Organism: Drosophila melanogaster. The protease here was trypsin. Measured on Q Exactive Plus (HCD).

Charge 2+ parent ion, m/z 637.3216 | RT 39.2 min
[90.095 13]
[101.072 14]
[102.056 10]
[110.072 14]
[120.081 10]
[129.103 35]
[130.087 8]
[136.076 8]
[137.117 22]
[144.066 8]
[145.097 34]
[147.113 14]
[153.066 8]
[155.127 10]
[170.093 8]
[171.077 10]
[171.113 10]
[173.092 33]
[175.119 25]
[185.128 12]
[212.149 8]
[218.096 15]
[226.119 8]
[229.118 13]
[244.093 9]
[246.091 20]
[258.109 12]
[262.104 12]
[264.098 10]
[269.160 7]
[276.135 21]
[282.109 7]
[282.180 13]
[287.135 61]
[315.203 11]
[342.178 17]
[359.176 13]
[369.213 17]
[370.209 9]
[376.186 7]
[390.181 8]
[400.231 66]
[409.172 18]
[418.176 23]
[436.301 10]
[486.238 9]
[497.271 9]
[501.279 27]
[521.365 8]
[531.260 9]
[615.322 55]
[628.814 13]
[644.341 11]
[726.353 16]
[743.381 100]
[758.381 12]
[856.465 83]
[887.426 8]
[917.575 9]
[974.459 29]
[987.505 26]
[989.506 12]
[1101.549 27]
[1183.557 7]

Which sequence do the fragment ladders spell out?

Precursor m/z 637.3216 at 2+ works out to 1272.629 Da neutral mass.

From a start of water plus a proton (19.018), the y ions read from the C-terminal end:
y1 175.119: +156.101 = R
y3 400.231: +225.112 = a gap, perhaps P + Q
y4 501.279: +101.048 = T
y5 615.322: +114.043 = N
y6 743.381: +128.059 = Q
y7 856.465: +113.084 = L/I
y8 987.505: +131.040 = M
y9 1101.549: +114.044 = N
Step from the final y ion to the whole peptide (MH+): 172.09 = a gap, perhaps A + T

b-ion ladder, read starting at the N-terminus, from a single proton (1.007):
b2 173.092: +172.085 = a gap, perhaps A + T
b3 287.135: +114.043 = N
b4 418.176: +131.041 = M
b5 531.260: +113.084 = L/I

The steps fix [172.085]NMLQNT[225.112]R, where a mass stands for residues that they leave open. Leu and Ile weigh the same, so both are written L.

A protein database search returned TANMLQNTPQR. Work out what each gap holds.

172.085: TA, 172.085 by calculation
225.112: PQ, 225.111 by calculation
Its calculated mass is 1272.624 Da, and the precursor gives 1272.629.

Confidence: confident, 99%
Assigned peaks: 743.381 [y6]; 856.465 [y7]; 400.231 [y3]; 287.135 [b3]; 615.322 [y5]; 145.097 [a2]; 173.092 [b2]; 501.279 [y4]; 1101.549 [y9]; 987.505 [y8]; 175.119 [y1]; 418.176 [b4]; 246.091 [internal-NM]; 726.353 [y6-NH3]; 218.096 [internal-NM-CO]; 101.072 [imm. Q]; 359.176 [internal-NML]; 531.260 [b5]; 390.181 [a4]; 226.119 [internal-PQ]